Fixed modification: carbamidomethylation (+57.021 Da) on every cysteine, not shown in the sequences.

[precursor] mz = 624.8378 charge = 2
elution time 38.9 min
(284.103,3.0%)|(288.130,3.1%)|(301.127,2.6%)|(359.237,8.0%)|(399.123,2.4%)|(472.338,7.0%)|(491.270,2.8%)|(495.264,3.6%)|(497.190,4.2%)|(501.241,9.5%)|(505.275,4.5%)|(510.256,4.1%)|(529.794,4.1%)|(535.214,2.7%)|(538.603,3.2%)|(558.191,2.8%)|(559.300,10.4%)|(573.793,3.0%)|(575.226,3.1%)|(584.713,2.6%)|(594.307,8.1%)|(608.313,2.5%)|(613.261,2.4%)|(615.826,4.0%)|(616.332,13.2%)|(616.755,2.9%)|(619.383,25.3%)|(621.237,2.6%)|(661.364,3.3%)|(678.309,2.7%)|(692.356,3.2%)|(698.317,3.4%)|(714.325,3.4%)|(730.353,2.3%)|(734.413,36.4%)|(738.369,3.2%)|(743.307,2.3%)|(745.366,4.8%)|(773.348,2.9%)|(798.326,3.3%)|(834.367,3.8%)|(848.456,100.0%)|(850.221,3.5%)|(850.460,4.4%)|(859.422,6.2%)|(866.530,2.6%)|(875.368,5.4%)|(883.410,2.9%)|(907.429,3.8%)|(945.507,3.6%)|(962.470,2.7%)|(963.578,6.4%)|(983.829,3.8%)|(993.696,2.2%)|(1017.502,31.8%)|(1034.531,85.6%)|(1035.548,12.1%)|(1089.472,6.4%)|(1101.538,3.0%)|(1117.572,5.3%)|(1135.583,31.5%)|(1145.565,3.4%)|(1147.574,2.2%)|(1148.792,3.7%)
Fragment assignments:
mz,ion
848.46,y(7)
1034.53,y(8)
734.41,y(6)
1017.50,y(8)-NH3
1135.58,y(9)
619.38,y(5)
359.24,y(3)
1117.57,y(9)-H2O
615.83,prec-H2O²⁺
288.13,internal TW
301.13,internal WN
613.26,b(5)-NH3
Possible peptides:
1. LTWNDFLALR (99%)
Modified residues: none
Elemental formula: C59H89N15O15
Monoisotopic mass: 1247.6663 Da
Bond coverage: 6 of 9
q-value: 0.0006
From protein: Presequence translocated-associated motor subunit PAM17 (PDIGIT_LOCUS14681, A0A9W4UTE1)
Position in protein: 91-100
Taxon: Periconia digitata
Observed mass: 1247.661 Da

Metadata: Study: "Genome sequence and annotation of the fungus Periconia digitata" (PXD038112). Organism(s): Periconia digitata. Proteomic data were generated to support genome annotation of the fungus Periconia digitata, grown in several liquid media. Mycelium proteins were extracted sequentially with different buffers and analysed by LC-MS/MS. Conditions of this sample: strain: Y3 (CNCM I-4278); material: mycelium. Cleaved with trypsin. Instrument: timsTOF Pro.